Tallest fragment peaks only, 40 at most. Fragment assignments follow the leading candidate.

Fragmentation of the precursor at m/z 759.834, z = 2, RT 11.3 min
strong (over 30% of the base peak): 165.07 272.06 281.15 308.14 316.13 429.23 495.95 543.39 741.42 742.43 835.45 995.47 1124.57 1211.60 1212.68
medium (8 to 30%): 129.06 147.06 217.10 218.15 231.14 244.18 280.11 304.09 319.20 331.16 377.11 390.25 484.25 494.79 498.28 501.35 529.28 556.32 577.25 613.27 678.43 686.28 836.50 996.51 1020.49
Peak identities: 147.06 y1, 218.15 y2, 319.20 y3, 390.25 y4, 835.45 y9, 995.47 y10, 498.28 y10 2+, 1124.57 y11, 1211.60 y12, 686.28 y13 2+, 308.14 b2, 741.42 b6, 129.06 y1-H2O, 377.11 b3-H2O, 280.11 a2, 836.50 y9 13C, 996.51 y10 13C, 1212.68 y12 13C
Top hit: FC[Carbamidomethyl]SEC[Carbamidomethyl]GTSLSATAK 99%
Modified residues: carbamidomethylation on C2 and carbamidomethylation on C5
Theoretical neutral mass: 1517.6490 Da
Matched intensity: 50%
Bond coverage: 10 of 13
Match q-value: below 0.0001
From protein: Zinc-ribbon domain-containing protein (Nmar_0211, A9A2X9)
Residues: 96-109
Order taken from the database: T7-S10

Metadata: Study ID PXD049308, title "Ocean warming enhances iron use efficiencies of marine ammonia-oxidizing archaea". Species of origin: Nitrosopumilus maritimus SCM1. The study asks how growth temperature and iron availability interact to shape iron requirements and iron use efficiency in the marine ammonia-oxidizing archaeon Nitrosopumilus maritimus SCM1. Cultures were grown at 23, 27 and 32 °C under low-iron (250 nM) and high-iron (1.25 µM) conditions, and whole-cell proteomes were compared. Mid-exponential cells; proteins extracted by modified bead-beating method, trypsin digested; LC-MS/MS on Dionex nanoLC coupled to Thermo Orbitrap Fusion. Conditions of this sample: strain: SCM1; material: whole cells; medium: trace metal clean medium with 1 mM ammonia. The proteins underwent trypsin digestion. Instrument of acquisition: Orbitrap Fusion. MS2 resolution: low (0.5 m/z tolerance).